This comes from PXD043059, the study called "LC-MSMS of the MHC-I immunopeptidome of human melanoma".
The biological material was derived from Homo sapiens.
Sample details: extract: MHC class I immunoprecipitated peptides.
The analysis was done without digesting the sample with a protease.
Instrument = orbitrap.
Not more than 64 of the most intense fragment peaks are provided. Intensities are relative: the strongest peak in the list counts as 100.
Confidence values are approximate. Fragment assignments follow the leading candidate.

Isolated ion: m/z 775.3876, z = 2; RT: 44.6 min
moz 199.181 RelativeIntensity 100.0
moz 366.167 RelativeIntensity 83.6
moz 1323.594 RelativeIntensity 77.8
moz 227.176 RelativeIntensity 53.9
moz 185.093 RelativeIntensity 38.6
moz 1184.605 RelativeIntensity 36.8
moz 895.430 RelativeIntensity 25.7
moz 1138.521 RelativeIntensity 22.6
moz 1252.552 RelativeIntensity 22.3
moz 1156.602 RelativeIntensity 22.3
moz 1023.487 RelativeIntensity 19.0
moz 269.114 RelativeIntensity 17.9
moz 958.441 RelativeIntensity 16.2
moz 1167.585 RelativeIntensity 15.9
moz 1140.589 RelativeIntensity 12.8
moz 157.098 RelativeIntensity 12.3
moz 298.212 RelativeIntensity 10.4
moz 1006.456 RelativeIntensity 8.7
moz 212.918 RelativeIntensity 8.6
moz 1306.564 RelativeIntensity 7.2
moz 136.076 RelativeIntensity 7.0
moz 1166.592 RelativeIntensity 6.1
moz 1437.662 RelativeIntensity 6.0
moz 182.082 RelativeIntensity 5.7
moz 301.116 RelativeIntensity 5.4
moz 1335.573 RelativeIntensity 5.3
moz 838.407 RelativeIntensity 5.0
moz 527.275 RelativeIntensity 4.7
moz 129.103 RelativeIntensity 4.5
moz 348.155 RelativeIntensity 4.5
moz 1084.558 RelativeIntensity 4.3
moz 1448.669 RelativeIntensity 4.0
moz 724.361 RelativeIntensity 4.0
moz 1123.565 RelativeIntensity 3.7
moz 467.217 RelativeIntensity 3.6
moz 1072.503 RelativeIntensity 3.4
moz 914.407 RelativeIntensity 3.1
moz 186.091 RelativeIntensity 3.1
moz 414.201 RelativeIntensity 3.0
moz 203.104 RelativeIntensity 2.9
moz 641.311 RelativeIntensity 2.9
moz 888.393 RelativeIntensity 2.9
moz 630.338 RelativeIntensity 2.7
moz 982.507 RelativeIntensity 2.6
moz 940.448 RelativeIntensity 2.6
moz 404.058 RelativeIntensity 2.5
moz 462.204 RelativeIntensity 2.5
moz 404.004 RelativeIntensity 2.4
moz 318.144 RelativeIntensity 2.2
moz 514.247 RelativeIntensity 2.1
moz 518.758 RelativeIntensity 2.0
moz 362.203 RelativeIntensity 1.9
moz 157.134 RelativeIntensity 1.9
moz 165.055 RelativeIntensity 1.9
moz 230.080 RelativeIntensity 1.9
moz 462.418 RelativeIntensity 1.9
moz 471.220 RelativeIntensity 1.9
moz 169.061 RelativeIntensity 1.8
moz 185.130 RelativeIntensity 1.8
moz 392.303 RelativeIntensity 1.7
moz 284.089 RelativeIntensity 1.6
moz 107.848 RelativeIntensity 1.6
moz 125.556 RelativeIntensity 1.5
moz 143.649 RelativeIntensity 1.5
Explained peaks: [(182.08, "y1"), (269.11, "y2"), (366.17, "y3"), (467.22, "y4"), (724.36, "y6"), (838.41, "y7"), (895.43, "y8"), (1023.49, "y9"), (1138.52, "y10"), (1252.55, "y11"), (1323.59, "y12"), (227.18, "b2"), (298.21, "b3"), (982.51, "b9"), (1184.61, "b11"), (348.16, "y3-H2O"), (1006.46, "y9-NH3"), (1306.56, "y12-NH3"), (1166.59, "b11-H2O"), (1167.59, "b11-NH3"), (199.18, "a2"), (1156.60, "a11"), (157.10, "int. PS-CO"), (157.13, "int. IA-CO"), (185.09, "int. PS"), (185.13, "int. IA"), (203.10, "int. TT"), (230.08, "int. ND"), (301.12, "int. AND"), (414.20, "int. IAND"), (136.08, "Imm-Y")]
Sequences that fit:
- IIANDQGNRTTPSY: tentative, 60%
- ILANDQGNRTTPSY: speculative, 35%
Neutral mass: 1548.761 Da